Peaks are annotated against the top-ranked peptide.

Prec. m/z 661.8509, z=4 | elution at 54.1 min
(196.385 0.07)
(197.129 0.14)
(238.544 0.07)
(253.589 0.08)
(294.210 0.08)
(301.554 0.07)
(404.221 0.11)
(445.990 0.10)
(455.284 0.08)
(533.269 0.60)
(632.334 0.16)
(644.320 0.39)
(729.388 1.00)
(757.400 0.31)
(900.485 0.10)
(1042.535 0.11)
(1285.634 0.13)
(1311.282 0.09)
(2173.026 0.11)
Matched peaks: 197.129 (int(PV)), 404.221 (y4), 455.284 (int(LDLL)), 533.269 (y5), 632.334 (y6), 644.320 (b5), 729.388 (y7), 757.400 (b6), 1042.535 (b9), 1285.634 (b11)
Possible sequences:
- (+57.02)-RMALDLLGDENKIEFIPVEASAR: very low

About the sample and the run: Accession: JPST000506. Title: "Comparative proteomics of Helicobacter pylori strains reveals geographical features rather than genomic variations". Experimental condition: organism: Helicobacter pylori. The protease used was trypsin.